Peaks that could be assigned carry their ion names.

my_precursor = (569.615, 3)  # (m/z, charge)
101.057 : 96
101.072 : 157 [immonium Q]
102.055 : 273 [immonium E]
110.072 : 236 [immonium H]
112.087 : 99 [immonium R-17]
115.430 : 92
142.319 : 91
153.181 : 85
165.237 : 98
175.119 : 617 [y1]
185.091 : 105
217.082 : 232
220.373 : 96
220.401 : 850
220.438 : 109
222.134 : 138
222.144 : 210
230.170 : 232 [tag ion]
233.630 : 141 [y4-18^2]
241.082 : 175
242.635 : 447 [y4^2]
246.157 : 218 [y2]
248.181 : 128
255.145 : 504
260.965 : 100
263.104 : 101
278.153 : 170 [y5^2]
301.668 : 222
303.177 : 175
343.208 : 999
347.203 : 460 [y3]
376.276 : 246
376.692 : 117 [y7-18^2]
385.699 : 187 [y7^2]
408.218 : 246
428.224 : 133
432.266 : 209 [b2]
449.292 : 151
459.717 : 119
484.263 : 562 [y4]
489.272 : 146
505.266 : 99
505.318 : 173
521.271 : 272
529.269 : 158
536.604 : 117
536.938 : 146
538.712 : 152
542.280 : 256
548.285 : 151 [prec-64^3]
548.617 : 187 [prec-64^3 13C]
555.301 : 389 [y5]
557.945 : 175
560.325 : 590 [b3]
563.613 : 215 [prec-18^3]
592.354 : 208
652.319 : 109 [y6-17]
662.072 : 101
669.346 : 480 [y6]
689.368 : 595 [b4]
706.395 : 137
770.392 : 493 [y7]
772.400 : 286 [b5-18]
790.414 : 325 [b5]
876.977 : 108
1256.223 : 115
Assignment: [TMT6plex]-TTQETM[Oxidation]TNAHTAR
Probability correct: 99%
Runners-up: none
Elemental formula: C65[13C]4H116N21[15N]O26S
Cleavages seen: 11 of 12
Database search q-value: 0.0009
Protein match: Glucose-6-phosphate isomerase (pgi, A0ABX6NKC6)
Residues: 212-224
Protein's organism: Oceanidesulfovibrio marinus
Measured neutral mass: 1705.823 Da

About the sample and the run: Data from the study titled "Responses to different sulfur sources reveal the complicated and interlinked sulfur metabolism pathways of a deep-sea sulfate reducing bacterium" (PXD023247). Taxonomy: Oceanidesulfovibrio marinus. Experimental condition: run type: fraction series; strain: CS1; material: cells. Protein digestion was performed with trypsin. Which instrument and fragmentation? Q Exactive Plus and HCD.